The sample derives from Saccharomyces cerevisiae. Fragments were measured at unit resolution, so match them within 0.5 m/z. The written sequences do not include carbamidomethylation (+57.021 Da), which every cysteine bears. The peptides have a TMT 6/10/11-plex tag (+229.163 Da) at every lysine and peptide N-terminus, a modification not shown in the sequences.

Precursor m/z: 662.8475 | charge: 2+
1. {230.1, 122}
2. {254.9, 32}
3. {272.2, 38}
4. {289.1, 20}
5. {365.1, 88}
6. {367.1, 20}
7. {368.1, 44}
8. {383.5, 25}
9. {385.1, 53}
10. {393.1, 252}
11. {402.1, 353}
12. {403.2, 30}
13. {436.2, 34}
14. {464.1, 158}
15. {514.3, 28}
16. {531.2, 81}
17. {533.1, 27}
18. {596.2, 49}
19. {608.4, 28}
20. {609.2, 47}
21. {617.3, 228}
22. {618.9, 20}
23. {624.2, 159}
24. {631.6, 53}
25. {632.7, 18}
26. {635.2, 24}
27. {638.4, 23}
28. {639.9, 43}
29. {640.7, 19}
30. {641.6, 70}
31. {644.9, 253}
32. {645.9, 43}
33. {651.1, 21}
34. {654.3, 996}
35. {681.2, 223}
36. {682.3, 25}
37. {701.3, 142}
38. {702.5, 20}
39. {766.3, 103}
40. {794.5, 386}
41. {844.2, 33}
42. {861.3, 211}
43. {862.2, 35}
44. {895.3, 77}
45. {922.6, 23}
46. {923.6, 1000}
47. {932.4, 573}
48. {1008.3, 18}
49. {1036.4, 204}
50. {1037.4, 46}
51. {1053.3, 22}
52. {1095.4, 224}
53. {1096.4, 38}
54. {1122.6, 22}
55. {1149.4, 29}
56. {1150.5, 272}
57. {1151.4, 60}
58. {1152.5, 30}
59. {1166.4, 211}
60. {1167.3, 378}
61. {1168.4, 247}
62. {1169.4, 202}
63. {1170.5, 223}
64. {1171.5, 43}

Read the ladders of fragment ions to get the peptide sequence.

The precursor m/z of 662.8475 at charge 2+ translates to a neutral mass of 1323.680 Da.

From a start of water plus a proton (19.018), the y ions read from the C-terminal end:
y2 289.1: +270.1 = possibly N + R (order not shown)
y3 402.1: +113.0 = L/I
y4 531.2: +129.1 = E
y6 701.3: +170.1 = possibly A + V, or G + L/I (order not shown)
y7 861.3: +160.0 = C(+57.02)
y8 932.4: +71.1 = A
Gap from the last y ion to MH+: 392.3 = Y with the terminal +229.16

b ions read from the N-terminal end; the starting point is a proton (1.007):
b1 393.1: +392.1 = Y with the terminal +229.16
b2 464.1: +71.0 = A
b3 624.2: +160.1 = C(+57.02)
b4 681.2: +57.0 = G
b? 1036.4: +355.2 = an unassigned stretch
b? 1150.5: +114.1 = N
From: last b ion; to: whole peptide (MH+ - H2O); difference: 156.2 = R

b 681.2 plus y 531.2 differs from the neutral mass plus two protons by 113.3 = L/I

The spectrum is assigned to YACGIELNR, calculated mass 1323.681 Da. Note that the steps do not separate L from I.

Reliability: very strong, 99%
Peak assignments: y8+ (932.4), y3+ (402.1), b8+ (1150.5), b1+ (393.1), b4+ (681.2), y7+ (861.3), b7+ (1036.4), b3+ (624.2), b2+ (464.1), y6+ (701.3), a5+ (766.3), a1+ (365.1), y4+ (531.2), a6+ (895.3), b8+ isotope (1151.4), y3-NH3+ (385.1), a3+ (596.2), b7+ isotope (1037.4), y7+ isotope (862.2), a2+ (436.2), y7-NH3+ (844.2), y3+ isotope (403.2), b4+ isotope (682.3), y2+ (289.1)